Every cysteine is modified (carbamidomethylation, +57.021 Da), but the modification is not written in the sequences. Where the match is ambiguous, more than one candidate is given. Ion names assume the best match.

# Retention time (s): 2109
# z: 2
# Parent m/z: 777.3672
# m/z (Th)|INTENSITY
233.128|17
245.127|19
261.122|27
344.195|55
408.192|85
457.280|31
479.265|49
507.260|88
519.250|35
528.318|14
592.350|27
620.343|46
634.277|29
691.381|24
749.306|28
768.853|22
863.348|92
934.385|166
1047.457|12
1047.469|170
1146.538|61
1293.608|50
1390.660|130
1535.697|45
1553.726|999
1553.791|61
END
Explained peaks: 233.128: a2; 245.127: internal-PF; 261.122: b2; 344.195: internal-PFV; 408.192: b3; 457.280: internal-PFVL; 479.265: a4; 507.260: b4; 519.250: y4; 528.318: internal-PFVLA; 592.350: a5; 620.343: b5; 634.277: y5; 691.381: b6; 749.306: y6; 768.853: prec-NH3++; 863.348: y7; 934.385: y8; 1047.469: y9; 1146.538: y10; 1293.608: y11; 1390.660: y12; 1553.726: prec
Interpretation: YPFVLANDDTQDR
Chance of being right: 99%
Runners-up: none in contention
Modified residues: none
Formula: C68H100N18O24
Cleavages seen: 9 of 12
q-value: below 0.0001
From protein: SapC surface layer protein (CCNA_00215, A0A0H3C4Q7)
Position in protein: 107-119

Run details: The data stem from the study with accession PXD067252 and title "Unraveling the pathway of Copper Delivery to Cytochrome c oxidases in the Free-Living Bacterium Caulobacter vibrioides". The biological source of the sample is Caulobacter vibrioides NA1000. The sample: strain: NA1000; material: whole cells. Proteins were digested with trypsin. MS instrument: timsTOF Pro.